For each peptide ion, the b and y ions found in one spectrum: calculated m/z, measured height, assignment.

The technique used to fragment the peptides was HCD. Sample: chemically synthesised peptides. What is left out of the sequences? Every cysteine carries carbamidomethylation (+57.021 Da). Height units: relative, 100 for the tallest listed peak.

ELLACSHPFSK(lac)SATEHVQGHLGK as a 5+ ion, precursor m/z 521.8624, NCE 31
147.113 100 y1
204.134 20 y2
243.134 35 b2
317.218 13 y3
369.716 5 y7++
438.246 11 y8++
502.767 11 y9++
511.299 4 y5
528.253 41 b9++
553.291 36 y10++
571.769 1 b10++
588.810 47 y11++
598.976 17 y16+++
632.326 76 y12++
639.357 29 y6
644.662 4 y17+++
656.316 1 b17+++
671.827 6 b11++
673.673 29 y18+++
727.016 10 y19+++
738.426 11 y7
763.695 5 b20+++
775.900 17 y14++
801.390 7 b21+++
875.485 6 y8
897.960 14 y16++
1004.527 1 y9
1055.498 3 b9
1090.021 2 y19++
1263.644 3 y12

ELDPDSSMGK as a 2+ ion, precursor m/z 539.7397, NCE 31
147.113 40 y1
204.134 24 y2
243.134 8 b2
335.175 21 y3
358.161 7 b3
361.163 77 y7++
418.676 11 y8++
422.207 13 y4
455.214 2 b4
509.239 29 y5
624.266 29 y6
657.273 3 b6
721.319 100 y7
836.345 33 y8

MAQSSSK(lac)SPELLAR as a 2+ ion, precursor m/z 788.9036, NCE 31
175.119 31 y1
203.085 25 b2
246.156 21 y2
331.143 41 b3
359.240 18 y3
418.175 13 b4
440.197 4 b8++
472.324 15 y4
493.287 1 y8++
505.208 4 b5
536.803 2 y9++
592.240 2 b6
601.367 3 y5
623.836 1 y11++
687.865 5 y12++
698.420 88 y6
701.848 1 b13++
723.383 1 y13++
785.452 100 y7
879.388 4 b8
976.440 1 b9
985.568 33 y8
1072.600 49 y9
1159.632 49 y10
1246.664 74 y11
1374.722 7 y12
1402.688 1 b13
1445.759 2 y13

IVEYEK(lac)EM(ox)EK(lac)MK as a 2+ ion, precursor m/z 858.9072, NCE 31
147.113 37 y1
213.160 100 b2
278.153 25 y2
342.202 42 b3
442.199 2 y6++
478.269 17 y3
505.266 8 b4
542.257 13 y7++
607.312 29 y4
634.308 1 b5
688.310 11 y9++
754.347 14 y5
883.390 35 y6
1083.506 65 y7
1212.549 27 y8
1375.612 37 y9
1504.655 18 y10
1570.702 1 b11

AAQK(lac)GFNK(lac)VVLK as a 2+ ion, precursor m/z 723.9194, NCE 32
143.081 43 b2
147.113 59 y1
260.197 39 y2
271.140 37 b3
338.177 5 b6++
359.265 30 y3
458.334 18 y4
471.256 22 b4
528.278 3 b5
588.853 14 y9++
652.882 10 y10++
658.450 9 y5
675.346 15 b6
772.493 29 y6
789.389 4 b7
919.561 17 y7
976.583 100 y8
989.505 6 b8
1176.699 48 y9
1300.726 1 b11
1304.757 4 y10

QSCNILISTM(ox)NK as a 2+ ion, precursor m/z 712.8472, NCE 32
147.113 46 y1
216.098 18 b2
261.156 60 y2
408.191 51 y3
490.171 3 b4
509.239 57 y4
596.271 91 y5
603.255 6 b5
709.355 62 y6
822.439 100 y7
935.523 21 y8
1017.503 4 b9
1049.566 12 y9
1164.539 7 b10
1296.629 2 y11

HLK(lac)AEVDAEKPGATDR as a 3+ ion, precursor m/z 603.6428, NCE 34
175.119 19 y1
251.150 13 b2
290.146 1 y2
308.656 12 y6++
326.177 2 b5++
372.704 6 y7++
375.711 1 b6++
391.194 1 y3
437.225 9 y8++
451.266 7 b3
462.231 2 y4
468.743 1 b8++
472.743 3 y9++
519.252 12 y5
522.303 6 b4
530.257 1 y10++
579.791 1 y11++
616.305 100 y6
644.312 1 y12++
645.838 1 b11++
651.346 13 b5
679.831 4 y13++
744.400 8 y7
750.414 7 b6
760.391 1 b14++
779.889 5 y14++
817.905 1 b15++
836.431 2 y15++
865.441 15 b7
873.442 39 y8
936.479 11 b8
944.480 5 y9
1059.506 6 y10
1065.521 15 b9
1158.575 2 y11
1193.616 1 b10
1287.618 2 y12
1358.655 2 y13